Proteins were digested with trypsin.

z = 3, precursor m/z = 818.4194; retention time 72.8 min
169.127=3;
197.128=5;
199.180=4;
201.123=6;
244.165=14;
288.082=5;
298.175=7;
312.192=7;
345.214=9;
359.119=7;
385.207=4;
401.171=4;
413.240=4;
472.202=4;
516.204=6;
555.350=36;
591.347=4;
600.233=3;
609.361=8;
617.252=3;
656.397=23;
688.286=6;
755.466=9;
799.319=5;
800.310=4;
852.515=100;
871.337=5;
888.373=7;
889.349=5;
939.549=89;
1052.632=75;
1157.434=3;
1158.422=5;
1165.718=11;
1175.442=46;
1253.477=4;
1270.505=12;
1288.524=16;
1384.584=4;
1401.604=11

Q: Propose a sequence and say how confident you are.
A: ASQNDTAEAGDDLIISPVTPITPK
Certainty: 99%

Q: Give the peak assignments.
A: 244.165 y2 +PK; 345.214 y3 +T; 555.350 y5 +PI; 656.397 y6 +T; 755.466 y7 +V; 852.515 y8 +P; 939.549 y9 +S; 1052.632 y10 +I; 1165.718 y11 +I; 516.204 b5; 617.252 b6 +T; 688.286 b7 +A; 888.373 b9 +EA; 1175.442 b12 +GDD; 1288.524 b13 +L; 1401.604 b14 +I; 799.319 b8-H2O; 800.310 b8-NH3; 871.337 b9-NH3; 1157.434 b12-H2O; 1158.422 b12-NH3; 1270.505 b13-H2O; 1384.584 b14-NH3; 197.128 int PV; 201.123 int IS; 288.082 int GDD; 298.175 int ISP; 312.192 int TPI; 359.119 int AGDD; 385.207 int SPVT; 413.240 int TPIT; 609.361 int PVTPIT

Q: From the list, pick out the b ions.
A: b5, b6, b7, b9, b12, b13 and b14.

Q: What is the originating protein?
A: Uncharacterized protein (SMACR_06902, A0A8S8ZYG8), residues 208 to 231.

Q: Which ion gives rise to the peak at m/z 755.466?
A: m/z 755.466 corresponds to y7, i.e. the last 7 residues (VTPITPK), charge 1+.